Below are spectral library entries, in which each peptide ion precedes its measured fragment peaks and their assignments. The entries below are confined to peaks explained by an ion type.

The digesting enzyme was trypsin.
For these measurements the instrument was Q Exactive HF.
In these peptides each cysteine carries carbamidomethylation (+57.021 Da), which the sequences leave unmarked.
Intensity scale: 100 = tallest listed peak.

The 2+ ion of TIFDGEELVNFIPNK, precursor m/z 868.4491
120.081[39%] = imm(F)
129.102[18%] = y1-H2O
130.086[5%] = y1-NH3
147.113[12%] = y1
187.071[7%] = internal GE
187.144[100%] = a2
197.128[6%] = b2-H2O
212.103[22%] = internal PN
214.119[6%] = internal VN
215.139[33%] = b2
235.107[6%] = internal FD-CO
243.135[5%] = internal EL
244.128[5%] = y2-NH3
261.155[21%] = y2
262.118[5%] = internal NF
263.102[7%] = internal FD
302.097[4%] = internal DGE
316.113[5%] = internal GEE
320.125[6%] = internal FDG
327.202[4%] = internal LVN
340.198[6%] = y3-H2O
341.180[9%] = y3-NH3
358.208[95%] = y3
361.187[6%] = internal VNF
375.201[4%] = internal NFI
433.207[7%] = internal IFDG
449.164[5%] = internal FDGE
471.293[11%] = y4
732.404[9%] = y6
Estimated confidence: 99%

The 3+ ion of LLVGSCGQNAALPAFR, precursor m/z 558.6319
120.081[79%] = imm(F)
133.043[5%] = imm(C(cam))
141.102[9%] = internal PA-CO
157.133[6%] = internal AL-CO
158.093[7%] = y1-NH3
169.097[10%] = internal PA
175.119[30%] = y1
185.128[5%] = internal AL
186.087[7%] = internal GQ
199.180[49%] = a2
227.175[39%] = b2
245.642[14%] = y4 2+
305.160[8%] = y2-NH3
322.188[6%] = y2
376.194[5%] = y3-NH3
393.224[11%] = y3
473.250[17%] = y4-NH3
490.276[100%] = y4
603.360[28%] = y5
674.397[44%] = y6
745.431[11%] = y7
815.411[6%] = b8
842.444[5%] = y8-NH3
859.482[10%] = y8
Estimated confidence: 99%

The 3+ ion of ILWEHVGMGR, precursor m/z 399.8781
84.045[2%] = imm(E-H2O)
86.097[100%] = imm(L/I)
102.055[2%] = imm(E)
104.053[3%] = imm(M)
110.071[19%] = imm(H)
112.087[2%] = imm(R-NH3)
158.092[3%] = y1-NH3
159.092[17%] = imm(W)
175.119[9%] = y1
199.180[18%] = a2
209.139[7%] = internal HV-CO
215.114[2%] = y2-NH3
227.174[3%] = b2
232.140[2%] = y2
237.135[5%] = internal HV
249.097[6%] = internal EH-H2O
267.108[5%] = internal EH
272.174[7%] = internal LW-CO
288.134[2%] = internal VGM
300.170[3%] = internal LW
328.668[18%] = y6 2+
348.168[1%] = internal EHV-H2O
363.180[2%] = y3
366.178[2%] = internal EHV
384.184[3%] = y7-H2O 2+
385.255[2%] = a3
393.189[3%] = y7 2+
403.177[2%] = y4-NH3
420.201[30%] = y4
453.187[4%] = internal WEH
477.715[9%] = y8-NH3 2+
486.226[3%] = y8 2+
519.270[20%] = y5
656.328[16%] = y6
767.361[2%] = y7-H2O
785.371[11%] = y7
971.451[1%] = y8
Estimated confidence: 99%

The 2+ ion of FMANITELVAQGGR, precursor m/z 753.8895
104.053[7%] = imm(M)
120.081[66%] = imm(F)
143.117[10%] = internal VA-CO
171.112[14%] = internal VA
175.119[25%] = y1
186.087[19%] = internal AN
187.144[7%] = internal IT-CO
197.128[8%] = internal IT-H2O
200.139[19%] = internal NI-CO
215.139[11%] = internal IT
228.134[37%] = internal NI
251.121[63%] = a2
279.116[39%] = b2
284.195[6%] = internal LVA
289.162[12%] = y3
299.170[8%] = internal ANI
317.126[14%] = internal MAN
350.154[15%] = b3
417.217[10%] = y4
464.194[10%] = b4
488.255[31%] = y5
577.276[7%] = b5
587.327[27%] = y6
700.409[32%] = y7
829.450[28%] = y8
930.498[100%] = y9
1043.579[20%] = y10
1157.627[21%] = y11
1228.663[31%] = y12
Estimated confidence: 99%